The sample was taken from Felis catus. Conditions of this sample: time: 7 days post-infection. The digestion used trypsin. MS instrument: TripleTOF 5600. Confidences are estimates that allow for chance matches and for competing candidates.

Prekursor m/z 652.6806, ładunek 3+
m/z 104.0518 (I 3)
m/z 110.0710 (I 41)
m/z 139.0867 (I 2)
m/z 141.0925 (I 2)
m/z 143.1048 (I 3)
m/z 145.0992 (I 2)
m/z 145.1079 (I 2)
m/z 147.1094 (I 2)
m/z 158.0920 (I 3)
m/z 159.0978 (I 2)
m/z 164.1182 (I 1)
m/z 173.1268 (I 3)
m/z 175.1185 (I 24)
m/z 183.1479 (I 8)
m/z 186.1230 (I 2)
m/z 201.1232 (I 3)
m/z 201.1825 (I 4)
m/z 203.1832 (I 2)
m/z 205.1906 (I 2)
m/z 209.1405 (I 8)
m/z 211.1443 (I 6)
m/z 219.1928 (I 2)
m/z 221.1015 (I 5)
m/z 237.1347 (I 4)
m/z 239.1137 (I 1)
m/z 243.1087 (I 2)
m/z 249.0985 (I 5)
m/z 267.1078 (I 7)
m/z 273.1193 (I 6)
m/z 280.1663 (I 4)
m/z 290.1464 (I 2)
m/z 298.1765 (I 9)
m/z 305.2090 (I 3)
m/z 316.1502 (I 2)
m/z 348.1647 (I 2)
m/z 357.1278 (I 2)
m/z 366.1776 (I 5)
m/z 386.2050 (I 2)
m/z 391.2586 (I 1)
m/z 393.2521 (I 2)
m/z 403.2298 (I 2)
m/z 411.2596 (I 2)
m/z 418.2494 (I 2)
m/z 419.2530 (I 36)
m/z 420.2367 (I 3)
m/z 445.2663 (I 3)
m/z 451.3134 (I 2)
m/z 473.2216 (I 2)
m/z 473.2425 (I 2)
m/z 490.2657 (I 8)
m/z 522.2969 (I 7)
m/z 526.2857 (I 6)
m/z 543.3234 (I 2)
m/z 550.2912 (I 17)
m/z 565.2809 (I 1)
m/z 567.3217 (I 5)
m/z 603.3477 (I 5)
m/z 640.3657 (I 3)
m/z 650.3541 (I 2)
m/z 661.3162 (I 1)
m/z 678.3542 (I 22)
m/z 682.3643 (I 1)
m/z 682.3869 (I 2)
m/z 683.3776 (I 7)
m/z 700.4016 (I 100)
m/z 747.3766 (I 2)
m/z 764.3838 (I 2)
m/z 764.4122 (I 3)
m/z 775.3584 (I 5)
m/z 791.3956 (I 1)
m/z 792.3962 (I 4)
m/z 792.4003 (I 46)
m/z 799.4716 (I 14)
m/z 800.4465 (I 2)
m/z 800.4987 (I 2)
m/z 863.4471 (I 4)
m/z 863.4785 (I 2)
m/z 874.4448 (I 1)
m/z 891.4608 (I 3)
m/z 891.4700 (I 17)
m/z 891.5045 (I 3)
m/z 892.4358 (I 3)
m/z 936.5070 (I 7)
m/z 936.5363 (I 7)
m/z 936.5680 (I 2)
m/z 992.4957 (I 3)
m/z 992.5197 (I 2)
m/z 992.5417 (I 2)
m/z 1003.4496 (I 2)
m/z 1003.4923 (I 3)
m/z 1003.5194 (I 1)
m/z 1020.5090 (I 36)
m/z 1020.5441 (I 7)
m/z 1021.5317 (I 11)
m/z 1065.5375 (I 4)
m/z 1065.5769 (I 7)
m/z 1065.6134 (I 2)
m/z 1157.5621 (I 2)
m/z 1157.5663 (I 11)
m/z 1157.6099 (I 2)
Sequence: [+304.2054]-NMQNVEHVPLSLDR
Reliability: almost certain, 99%
Chemical formula: C76[13C]7H138N25[15N]O26S | Intensity explained: 73% | From protein: Proteasome subunit beta (PSMB1, A0ABI7YW52) | Protein positions: 185-198 | Taxon: Felis catus
Explained peaks:
104.0518,imm(M)
110.0710,imm(H)
158.0920,y1-NH3+
173.1268,internal LS-CO
175.1185,y1+
183.1479,internal PL-CO
201.1232,internal LS
209.1405,internal HV-CO
211.1443,internal PL
237.1347,internal HV
239.1137,internal EH-CO
243.1087,internal QN
249.0985,internal EH-H2O
267.1078,internal EH
273.1193,y2-NH3+
280.1663,internal PLS-H2O
290.1464,y2+
298.1765,internal PLS
316.1502,internal SLD
348.1647,internal VEH-H2O
366.1776,internal VEH
386.2050,y3-NH3+
391.2586,a1+
403.2298,y3+
411.2596,internal PLSL
419.2530,b1+
473.2216,internal MQNV
473.2425,y4-NH3+
490.2657,y4+
522.2969,a2+
526.2857,internal PLSLD
550.2912,b2+
603.3477,y5+
650.3541,a3+
661.3162,b3-NH3+
678.3542,b3+
682.3869,y6-H2O+
683.3776,y6-NH3+
700.4016,y6+
775.3584,b4-NH3+
792.3962,b4+
799.4716,y7+
874.4448,b5-NH3+
891.4608,b13++
891.4700,b5+
936.5363,y8+
992.5197,a6+
1003.4923,b6-NH3+
1020.5090,b6+
1065.5769,y9+
1157.5663,b7+